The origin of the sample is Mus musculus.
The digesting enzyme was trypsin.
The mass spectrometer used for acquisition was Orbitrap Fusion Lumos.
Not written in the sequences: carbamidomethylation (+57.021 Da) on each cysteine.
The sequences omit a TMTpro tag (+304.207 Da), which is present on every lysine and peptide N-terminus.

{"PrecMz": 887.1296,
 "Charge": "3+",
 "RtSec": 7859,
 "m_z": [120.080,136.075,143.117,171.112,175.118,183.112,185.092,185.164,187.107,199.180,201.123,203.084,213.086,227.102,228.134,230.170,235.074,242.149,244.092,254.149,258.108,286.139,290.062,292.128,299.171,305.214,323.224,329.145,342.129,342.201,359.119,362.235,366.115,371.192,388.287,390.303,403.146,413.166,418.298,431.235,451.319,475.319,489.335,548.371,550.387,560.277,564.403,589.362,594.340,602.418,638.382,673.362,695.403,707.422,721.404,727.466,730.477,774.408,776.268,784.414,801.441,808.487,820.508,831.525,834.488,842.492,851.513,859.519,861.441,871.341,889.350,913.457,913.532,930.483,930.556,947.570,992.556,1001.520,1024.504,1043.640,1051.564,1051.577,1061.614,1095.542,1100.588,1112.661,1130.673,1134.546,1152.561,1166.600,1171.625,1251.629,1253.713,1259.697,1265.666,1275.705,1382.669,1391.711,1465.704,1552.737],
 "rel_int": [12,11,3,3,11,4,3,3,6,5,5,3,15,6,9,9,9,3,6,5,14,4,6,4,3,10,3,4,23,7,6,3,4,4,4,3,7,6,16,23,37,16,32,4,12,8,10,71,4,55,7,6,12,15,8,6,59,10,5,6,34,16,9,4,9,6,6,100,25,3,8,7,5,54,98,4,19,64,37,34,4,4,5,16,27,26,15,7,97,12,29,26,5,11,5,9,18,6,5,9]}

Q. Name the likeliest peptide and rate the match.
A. LAIQEALSM[Oxidation]MVGAYSTLEGAQR [98%]

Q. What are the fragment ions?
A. 136.08 imm. Y | 175.12 y(1) | 183.11 int. LS-H2O | 201.12 int. LS | 228.13 int. VGA | 235.07 int. SM[Oxidation] | 242.15 int. IQ | 258.11 int. QE | 292.13 int. GAY | 305.21 cleaved tag | 329.15 int. QEA | 366.12 int. SM[Oxidation]M | 371.19 int. IQE | 390.30 a(1) | 418.30 b(1) | 431.24 y(4) | 489.34 b(2) | 560.28 y(5) | 602.42 b(3) | 673.36 y(6) | 730.48 b(4) | 774.41 y(7) | 831.53 a(5) | 842.49 b(5)-NH3 | 859.52 b(5) | 861.44 y(8) | 913.53 b(6)-NH3 | 930.56 b(6) | 1024.50 y(9) | 1043.64 b(7) | 1095.54 y(10) | 1112.66 b(8)-H2O | 1130.67 b(8) | 1134.55 y(11)-H2O | 1152.56 y(11) | 1251.63 y(12) | 1259.70 b(9)-H2O | 1382.67 y(13) | 1391.71 b(10)-NH3 | 1465.70 y(14)-CH4SO | 1552.74 y(15)-CH4SO

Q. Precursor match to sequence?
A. The m/z should be 887.1300 in theory, so the error is -0.4 ppm.

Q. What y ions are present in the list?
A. y1, y4, y5, y6, y7, y8, y9, y10, y11, y12 and y13.

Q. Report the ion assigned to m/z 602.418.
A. Identity of m/z 602.418: b(3) - the first 3 residues (LAI), charge 1+.

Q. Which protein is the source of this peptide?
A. Proteasome adapter and scaffold protein ECM29 (Ecpas, Q6PDI5), residues 452 to 473.